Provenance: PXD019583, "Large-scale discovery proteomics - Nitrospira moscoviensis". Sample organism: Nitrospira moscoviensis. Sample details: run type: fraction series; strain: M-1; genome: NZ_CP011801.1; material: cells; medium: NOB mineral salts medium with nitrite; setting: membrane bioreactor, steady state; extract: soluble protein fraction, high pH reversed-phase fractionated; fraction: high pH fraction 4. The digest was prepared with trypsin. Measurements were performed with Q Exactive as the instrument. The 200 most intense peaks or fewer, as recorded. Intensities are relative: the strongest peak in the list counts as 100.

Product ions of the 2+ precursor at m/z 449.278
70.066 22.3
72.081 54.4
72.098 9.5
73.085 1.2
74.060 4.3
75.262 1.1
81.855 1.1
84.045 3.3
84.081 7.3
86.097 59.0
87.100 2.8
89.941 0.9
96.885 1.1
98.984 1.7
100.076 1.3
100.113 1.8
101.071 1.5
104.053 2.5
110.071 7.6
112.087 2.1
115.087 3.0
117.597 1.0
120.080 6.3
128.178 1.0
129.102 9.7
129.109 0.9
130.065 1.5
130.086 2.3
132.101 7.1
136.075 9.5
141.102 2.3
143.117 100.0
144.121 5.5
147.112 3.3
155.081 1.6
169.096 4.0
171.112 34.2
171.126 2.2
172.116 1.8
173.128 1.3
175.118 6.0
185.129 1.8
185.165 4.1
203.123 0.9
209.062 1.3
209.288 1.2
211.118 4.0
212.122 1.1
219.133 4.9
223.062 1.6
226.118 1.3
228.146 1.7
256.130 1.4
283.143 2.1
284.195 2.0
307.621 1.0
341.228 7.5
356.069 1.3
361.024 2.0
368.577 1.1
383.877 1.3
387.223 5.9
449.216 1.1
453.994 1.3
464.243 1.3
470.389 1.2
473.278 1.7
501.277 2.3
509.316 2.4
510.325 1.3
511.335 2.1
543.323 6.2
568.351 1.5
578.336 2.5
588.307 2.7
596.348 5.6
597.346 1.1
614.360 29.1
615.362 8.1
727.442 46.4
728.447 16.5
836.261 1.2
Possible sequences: {"AVLARPASI": "99%"}
Molecular formula: C40H72N12O11 | Calculated mass: 896.5444 Da | Matched intensity: 76% | From protein: UDP-glucuronate decarboxylase (Uxs, A0A0K2GFL2) | Protein positions: 331-339 | Precursor neutral mass: 896.541 Da | Order taken from the database: A1-V2, P6-A7
Interpreted peaks:
| m/z | ion |
|---|---|
| 70.066 | imm. P |
| 72.081 | imm. V |
| 73.085 | imm. V isotope |
| 86.097 | imm. L/I |
| 87.100 | imm. L/I isotope |
| 112.087 | imm. R-NH3 |
| 132.101 | y1 |
| 141.102 | internal-PA-CO |
| 143.117 | a2 |
| 144.121 | a2 isotope |
| 169.096 | internal-PA |
| 171.112 | b2 |
| 172.116 | b2 isotope |
| 185.129 | internal-LA |
| 219.133 | y2 |
| 228.146 | internal-AR |
| 256.130 | internal-PAS |
| 284.195 | b3 |
| 341.228 | internal-LAR |
| 387.223 | y4 |
| 511.335 | b5 |
| 543.323 | y5 |
| 596.348 | y6-H2O |
| 597.346 | y6-H2O isotope |
| 614.360 | y6 |
| 615.362 | y6 isotope |
| 727.442 | y7 |
| 728.447 | y7 isotope |